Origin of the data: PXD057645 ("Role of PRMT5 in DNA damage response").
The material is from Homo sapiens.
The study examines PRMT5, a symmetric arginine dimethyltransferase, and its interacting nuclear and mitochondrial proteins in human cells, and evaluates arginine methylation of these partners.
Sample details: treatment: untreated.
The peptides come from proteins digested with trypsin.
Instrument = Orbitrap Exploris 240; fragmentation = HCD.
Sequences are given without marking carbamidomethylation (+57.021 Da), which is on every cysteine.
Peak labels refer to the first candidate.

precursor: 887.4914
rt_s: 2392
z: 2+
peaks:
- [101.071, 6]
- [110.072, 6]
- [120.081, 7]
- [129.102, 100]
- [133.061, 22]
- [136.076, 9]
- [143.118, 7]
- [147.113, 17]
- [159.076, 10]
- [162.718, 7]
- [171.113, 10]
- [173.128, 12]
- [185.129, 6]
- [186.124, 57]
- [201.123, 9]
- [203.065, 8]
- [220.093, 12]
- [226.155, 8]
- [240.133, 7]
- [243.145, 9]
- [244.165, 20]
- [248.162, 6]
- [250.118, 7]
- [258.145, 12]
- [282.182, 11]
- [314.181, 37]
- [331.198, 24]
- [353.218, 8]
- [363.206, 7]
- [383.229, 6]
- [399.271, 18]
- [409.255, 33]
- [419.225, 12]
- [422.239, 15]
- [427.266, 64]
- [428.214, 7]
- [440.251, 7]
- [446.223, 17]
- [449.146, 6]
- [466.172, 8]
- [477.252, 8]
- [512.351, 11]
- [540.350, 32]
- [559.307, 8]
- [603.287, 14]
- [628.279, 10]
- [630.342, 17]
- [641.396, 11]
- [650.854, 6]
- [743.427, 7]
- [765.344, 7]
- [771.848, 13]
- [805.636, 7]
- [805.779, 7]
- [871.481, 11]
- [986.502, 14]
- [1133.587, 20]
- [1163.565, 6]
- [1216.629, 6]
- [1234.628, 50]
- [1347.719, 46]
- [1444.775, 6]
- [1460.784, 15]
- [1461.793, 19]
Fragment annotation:
147.113 y(1) +K
244.165 y(2) +P
331.198 y(3) +S
446.223 y(4) +D
559.307 y(5) +L
630.342 y(6) +A
743.427 y(7) +L
871.481 y(8) +Q
986.502 y(9) +D
1133.587 y(10) +F
1234.628 y(11) +T
1347.719 y(12) +L
1460.784 y(13) +I
314.181 b(4)
427.266 b(5) +I
540.350 b(6) +L
641.396 b(7) +T
129.102 y(1)-H2O
226.155 y(2)-H2O
428.214 y(4)-H2O
1216.629 y(11)-H2O
409.255 b(5)-H2O
101.071 a(2)
399.271 a(5)
512.351 a(6)
185.129 internal LA
186.124 internal GK
203.065 internal DS
243.145 internal GGK
120.081 immonium F
1461.793 y(13) 13C
Interpretation: AGGKILTFDQLALDSPK
P(correct): 0.99
Also possible: none
Modified residues: none
Monoisotopic mass: 1772.9672 Da
Bond coverage: 13 of 16
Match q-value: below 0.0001
Protein match: Large ribosomal subunit protein eL18 (RPL18, Q07020)
Protein positions: 116-132
Protein's organism: Homo sapiens
Order not shown by the fragments: A1-K4